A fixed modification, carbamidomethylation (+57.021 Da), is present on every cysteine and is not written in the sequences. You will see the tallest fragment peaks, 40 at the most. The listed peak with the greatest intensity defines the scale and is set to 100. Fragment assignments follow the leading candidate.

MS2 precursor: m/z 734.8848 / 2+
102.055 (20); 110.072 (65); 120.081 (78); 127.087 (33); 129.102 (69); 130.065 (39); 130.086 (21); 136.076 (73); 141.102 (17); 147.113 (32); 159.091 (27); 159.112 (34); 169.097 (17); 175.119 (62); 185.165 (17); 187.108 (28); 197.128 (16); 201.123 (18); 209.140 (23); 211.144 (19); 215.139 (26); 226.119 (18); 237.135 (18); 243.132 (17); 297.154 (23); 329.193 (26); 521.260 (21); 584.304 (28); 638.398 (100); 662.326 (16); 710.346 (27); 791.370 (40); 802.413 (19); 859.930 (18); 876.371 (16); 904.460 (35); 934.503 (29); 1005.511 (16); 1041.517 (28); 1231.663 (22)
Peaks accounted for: imm. E = 102.055 | imm. H = 110.072 | a2 = 159.112 | b2-H2O = 169.097 | y1 = 175.119 | b2 = 187.108 | y8++ = 521.260 | y5 = 662.326 | y6 = 791.370 | y7 = 904.460 | y8 = 1041.517
Best candidate: SVLQHLEMELNR - 99%
Modifications: none
Molecular formula: C62H105N19O20S
Calculated monoisotopic mass: 1467.7504 Da
Mass error: +3.2 ppm
Intensity explained: 29%
Bond coverage: 6 of 11
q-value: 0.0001
Residues whose order the peaks leave open: S1-V2, L3-Q4, M8-N11

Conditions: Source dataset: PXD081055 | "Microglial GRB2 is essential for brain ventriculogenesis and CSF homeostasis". Sample origin: Mus musculus. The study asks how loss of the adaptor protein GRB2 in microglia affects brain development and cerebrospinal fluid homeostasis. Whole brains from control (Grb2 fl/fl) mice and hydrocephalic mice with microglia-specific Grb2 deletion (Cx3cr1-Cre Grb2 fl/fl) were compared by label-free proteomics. Whole brain lysed in RIPA, reduced, alkylated, chloroform/methanol precipitated, LysC/trypsin digested, C18 desalted; nanoLC (nanoACQUITY C18, 180 min gradient) on Q Exactive Plus, data-dependent top-20 HCD, label-free quantification. The sample: material: whole brain; genotype: wild type (Grb2 fl/fl control). Proteins were cut into peptides with trypsin. The instrument in this experiment was Q Exactive Plus; ions were fragmented by HCD.